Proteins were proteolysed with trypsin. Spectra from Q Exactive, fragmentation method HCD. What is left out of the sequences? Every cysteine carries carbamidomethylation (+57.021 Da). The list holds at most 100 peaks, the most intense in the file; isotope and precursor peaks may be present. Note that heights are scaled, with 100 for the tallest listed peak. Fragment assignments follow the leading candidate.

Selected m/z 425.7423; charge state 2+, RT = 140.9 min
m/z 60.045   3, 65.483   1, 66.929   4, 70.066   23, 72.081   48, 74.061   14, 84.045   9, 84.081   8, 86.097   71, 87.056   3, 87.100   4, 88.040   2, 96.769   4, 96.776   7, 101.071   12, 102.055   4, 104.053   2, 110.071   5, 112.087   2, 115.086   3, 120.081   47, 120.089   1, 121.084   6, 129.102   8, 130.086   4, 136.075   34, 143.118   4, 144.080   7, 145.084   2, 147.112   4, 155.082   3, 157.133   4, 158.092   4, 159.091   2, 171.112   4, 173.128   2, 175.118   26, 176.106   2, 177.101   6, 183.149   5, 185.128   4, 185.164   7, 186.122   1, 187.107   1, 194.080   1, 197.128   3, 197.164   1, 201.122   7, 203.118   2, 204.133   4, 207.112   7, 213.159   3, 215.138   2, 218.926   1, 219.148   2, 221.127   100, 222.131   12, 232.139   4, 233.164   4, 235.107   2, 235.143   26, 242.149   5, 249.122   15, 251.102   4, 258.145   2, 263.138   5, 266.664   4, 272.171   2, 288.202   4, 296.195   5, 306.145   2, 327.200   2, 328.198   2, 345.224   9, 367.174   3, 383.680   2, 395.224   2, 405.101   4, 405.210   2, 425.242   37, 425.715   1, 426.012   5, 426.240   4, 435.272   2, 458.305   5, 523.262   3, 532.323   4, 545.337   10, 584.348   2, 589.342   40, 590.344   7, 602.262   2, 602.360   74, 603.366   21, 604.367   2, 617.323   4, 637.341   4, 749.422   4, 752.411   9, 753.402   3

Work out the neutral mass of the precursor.
It comes to 849.470 Da, via (m/z − 1.00728) × 2.

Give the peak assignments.
y1	175.118
y2	232.139
y3	345.224
y4	458.305
y5	545.337
y6	602.360
y7	749.422
b2	249.122
b3	306.145
y1-NH3	158.092
y3-NH3	328.198
y6-H2O	584.348
a1	74.061
a2	221.127
internal LG-CO	143.118
internal LG	171.112
internal SL-CO	173.128
internal SL	201.122
internal GSL	258.145
internal FGSL	405.210
Imm-S	60.045
Imm-L/I	86.097
Imm-R-NH3	112.087
Imm-F	120.081
Imm-L/I 13C	87.100
Imm-F 13C	121.084
a2 13C	222.131
y6 13C	603.366
y6 13C2	604.367

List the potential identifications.
TFGSLLGR (near certain)

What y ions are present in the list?
y1, y2, y3, y4, y5, y6 and y7.

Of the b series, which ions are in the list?
b2 and b3.